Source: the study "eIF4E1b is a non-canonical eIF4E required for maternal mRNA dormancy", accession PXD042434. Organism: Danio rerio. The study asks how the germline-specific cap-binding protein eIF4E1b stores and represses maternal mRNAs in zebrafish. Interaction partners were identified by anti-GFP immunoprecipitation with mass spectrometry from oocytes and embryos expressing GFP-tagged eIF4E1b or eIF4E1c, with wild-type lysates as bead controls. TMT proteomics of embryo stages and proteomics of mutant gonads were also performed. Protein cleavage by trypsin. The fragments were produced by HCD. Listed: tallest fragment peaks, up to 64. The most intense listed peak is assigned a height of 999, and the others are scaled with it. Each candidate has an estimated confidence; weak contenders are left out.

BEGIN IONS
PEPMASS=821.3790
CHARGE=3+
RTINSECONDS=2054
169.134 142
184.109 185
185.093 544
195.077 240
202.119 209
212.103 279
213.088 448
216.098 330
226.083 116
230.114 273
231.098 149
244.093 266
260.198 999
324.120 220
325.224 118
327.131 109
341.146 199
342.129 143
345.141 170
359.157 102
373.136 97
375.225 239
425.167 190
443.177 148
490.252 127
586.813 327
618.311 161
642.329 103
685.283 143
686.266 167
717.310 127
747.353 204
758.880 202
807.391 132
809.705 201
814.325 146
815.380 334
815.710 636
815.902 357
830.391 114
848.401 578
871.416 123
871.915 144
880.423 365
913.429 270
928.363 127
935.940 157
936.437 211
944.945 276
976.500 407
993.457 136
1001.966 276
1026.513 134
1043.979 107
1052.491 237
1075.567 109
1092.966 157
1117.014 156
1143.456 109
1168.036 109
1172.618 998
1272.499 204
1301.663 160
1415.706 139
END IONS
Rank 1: QTETNEENTNEPVKTEQDDLK [confident]
Modified residues: none
Chemical formula: C99H160N28O45
Precursor mass error: +2.4 ppm
Explained intensity: 84%
Bonds covered: 18 of 20
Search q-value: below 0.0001
Protein match: Zygote arrest protein 1 (zar1, Q7T3T8)
Position in protein: 198-218
Stretches of unproven order: Q1-T2, L20-K21
Peak assignments:
| m/z | ion |
|---|---|
| 260.20 | y2 |
| 375.23 | y3 |
| 490.25 | y4 |
| 618.31 | y5 |
| 747.35 | y6 |
| 848.40 | y7 |
| 976.50 | y8 |
| 1075.57 | y9 |
| 1172.62 | y10 |
| 586.81 | y10^2 |
| 1301.66 | y11 |
| 1415.71 | y12 |
| 758.88 | y13^2 |
| 815.90 | y14^2 |
| 880.42 | y15^2 |
| 944.95 | y16^2 |
| 1001.97 | y17^2 |
| 1052.49 | y18^2 |
| 1117.01 | y19^2 |
| 230.11 | b2 |
| 359.16 | b3 |
| 830.39 | y7-H2O |
| 642.33 | y11-H2O^2 |
| 807.39 | y14-NH3^2 |
| 871.42 | y15-H2O^2 |
| 871.92 | y15-NH3^2 |
| 935.94 | y16-H2O^2 |
| 936.44 | y16-NH3^2 |
| 993.46 | y17-NH3^2 |
| 1043.98 | y18-NH3^2 |
| 212.10 | b2-H2O |
| 213.09 | b2-NH3 |
| 341.15 | b3-H2O |
| 342.13 | b3-NH3 |
| 443.18 | b4-NH3 |
| 685.28 | b6-H2O |
| 686.27 | b6-NH3 |
| 814.33 | b7-H2O |
| 928.36 | b8-H2O |
| 1143.46 | b10-H2O |
| 1272.50 | b11-H2O |
| 1092.97 | b19-H2O^2 |
| 202.12 | a2 |
| 815.38 | prec-H2O^3 |
| 815.71 | prec-NH3^3 |
| 216.10 | TN internal |
| 226.08 | NE-H2O internal |
| 231.10 | TE internal |
| 244.09 | NE internal |
| 325.22 | PVK internal |
| 327.13 | ETN-H2O internal |
| 345.14 | ETN internal |
| 373.14 | NEE internal |